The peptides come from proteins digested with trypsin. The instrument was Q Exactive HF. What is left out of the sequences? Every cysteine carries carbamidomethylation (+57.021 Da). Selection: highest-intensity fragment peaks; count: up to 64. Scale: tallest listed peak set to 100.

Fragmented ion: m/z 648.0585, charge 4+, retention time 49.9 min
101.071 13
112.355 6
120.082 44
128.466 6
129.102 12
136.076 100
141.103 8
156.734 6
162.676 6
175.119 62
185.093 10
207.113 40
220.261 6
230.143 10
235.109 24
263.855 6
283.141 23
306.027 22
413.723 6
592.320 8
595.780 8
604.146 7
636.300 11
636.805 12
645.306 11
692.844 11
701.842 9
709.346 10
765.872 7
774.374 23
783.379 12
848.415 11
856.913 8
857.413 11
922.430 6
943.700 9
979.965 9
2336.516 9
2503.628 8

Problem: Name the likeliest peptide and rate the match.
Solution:
1) YAQTPANMFYIVACDNRDQRR, confident

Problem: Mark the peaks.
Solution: 101.071 [imm(Q)] | 120.082 [imm(F)] | 136.076 [imm(Y)] | 175.119 [y(1)] | 207.113 [a(2)] | 230.143 [y(3)++] | 235.109 [b(2)] | 283.141 [int(PAN)] | 413.723 [y(6)-H2O++] | 595.780 [y(9)++] | 636.300 [y(10)-H2O++] | 636.805 [y(10)-NH3++] | 645.306 [y(10)++] | 692.844 [y(11)-H2O++] | 701.842 [y(11)++] | 709.346 [y(17)+++] | 774.374 [y(12)-H2O++] | 783.379 [y(12)++] | 848.415 [y(13)-NH3++] | 856.913 [y(13)++] | 857.413 [y(13)++ iso1] | 922.430 [y(14)++]

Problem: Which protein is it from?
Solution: Non-secretory ribonuclease (RNASE2, P10153), residues 125 to 145.